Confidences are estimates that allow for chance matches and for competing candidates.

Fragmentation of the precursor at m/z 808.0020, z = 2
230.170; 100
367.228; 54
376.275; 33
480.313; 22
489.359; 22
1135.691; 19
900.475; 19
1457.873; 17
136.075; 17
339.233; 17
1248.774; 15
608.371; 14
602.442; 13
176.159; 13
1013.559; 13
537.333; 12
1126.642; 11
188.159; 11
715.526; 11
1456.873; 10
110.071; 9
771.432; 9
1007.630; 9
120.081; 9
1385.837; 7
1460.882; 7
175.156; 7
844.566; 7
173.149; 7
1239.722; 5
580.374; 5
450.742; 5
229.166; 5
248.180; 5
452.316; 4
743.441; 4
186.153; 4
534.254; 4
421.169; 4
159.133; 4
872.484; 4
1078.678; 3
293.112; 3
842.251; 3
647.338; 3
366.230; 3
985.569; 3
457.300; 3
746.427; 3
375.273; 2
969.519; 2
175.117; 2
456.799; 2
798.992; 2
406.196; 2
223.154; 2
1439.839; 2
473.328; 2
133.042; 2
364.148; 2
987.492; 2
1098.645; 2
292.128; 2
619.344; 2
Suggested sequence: (tmt)-HLGAYELLLK(tmt) (0.99)
Calculated mass: 1613.9911 Da; Intensity explained: 77%; Backbone bonds with an ion: 9 of 9; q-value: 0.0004; Source protein: Inter-alpha-trypsin inhibitor heavy chain H4 (ITIH4, Q3T052); Position in protein: 154-163; Precursor neutral mass: 1613.989 Da
Explained peaks: y1 376.275 | y2 489.359 | y3 602.442 | y4 715.526 | y5 844.566 | y6 1007.630 | y7 1078.678 | y8 1135.691 | y9 1248.774 | b1 367.228 | b2 480.313 | b3 537.333 | b4 608.371 | b5 771.432 | b6 900.475 | b6++ 450.742 | b7 1013.559 | b8 1126.642 | b9 1239.722 | a1 339.233 | a2 452.316 | a4 580.374 | a5 743.441 | a6 872.484 | a7 985.569 | a8 1098.645 | precursor-H2O++ 798.992 | int. GAY 292.128 | int. YE 293.112 | int. AYE 364.148 | int. YEL 406.196 | int. GAYE 421.169 | immonium H 110.071 | immonium Y 136.075 | tag ion 230.170

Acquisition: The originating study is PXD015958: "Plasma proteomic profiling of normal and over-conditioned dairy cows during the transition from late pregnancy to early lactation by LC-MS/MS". The material is from Bos taurus. Conditions of this sample: strain: Holstein; material: blood plasma. The enzyme used for digestion was trypsin. The instrument in this experiment was Q Exactive Plus.